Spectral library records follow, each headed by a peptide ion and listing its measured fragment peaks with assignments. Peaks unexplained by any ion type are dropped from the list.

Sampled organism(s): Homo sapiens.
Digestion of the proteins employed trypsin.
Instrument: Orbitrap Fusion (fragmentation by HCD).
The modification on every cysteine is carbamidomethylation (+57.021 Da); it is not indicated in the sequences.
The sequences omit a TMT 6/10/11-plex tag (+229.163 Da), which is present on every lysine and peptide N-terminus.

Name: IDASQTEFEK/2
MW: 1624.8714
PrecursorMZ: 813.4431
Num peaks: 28
230.170 100 tag ion
315.259 17 a1
343.252 18 b1
376.276 25 y1
458.280 55 b2
501.324 4 a3
505.317 14 y2
529.317 11 b3
616.345 12 b4
652.389 17 y3
716.415 4 a5
744.411 13 b5
781.424 9 y4
804.437 5 parent-H2O(2+)
804.937 10 parent-NH3(2+)
827.435 4 b6-H2O
845.451 9 b6
882.471 14 y5
946.500 3 a7
974.497 22 b7
993.512 3 y6-NH3
1010.536 3 y6
1093.569 6 a8
1097.564 10 y7
1121.563 10 b8
1168.604 16 y8
1250.613 12 b9
1283.637 13 y9
Probability: 0.99

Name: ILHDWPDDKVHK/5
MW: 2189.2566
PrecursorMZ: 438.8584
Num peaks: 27
159.091 48 immonium W
230.169 100 tag ion
253.092 7 internal HD
257.170 32 y2(2+)
297.201 19 b3(2+)
315.258 13 a1
323.889 5 y4(3+)
328.111 8 internal PDD
343.252 40 b1
354.714 45 b4(2+)
362.235 8 y5(3+)
376.275 74 y1
400.572 6 y6(3+)
428.340 5 a2
432.926 33 y7(3+)
447.755 16 b5(2+)
456.337 64 b2
485.332 12 y4(2+)
513.333 41 y2
526.957 6 b9(3+)
527.294 8 b9(3+) iso1
542.846 9 y5(2+)
593.391 5 b3
600.359 8 y6(2+)
648.885 28 y7(2+)
685.367 17 internal PDDK
708.423 32 b4
Probability: 0.99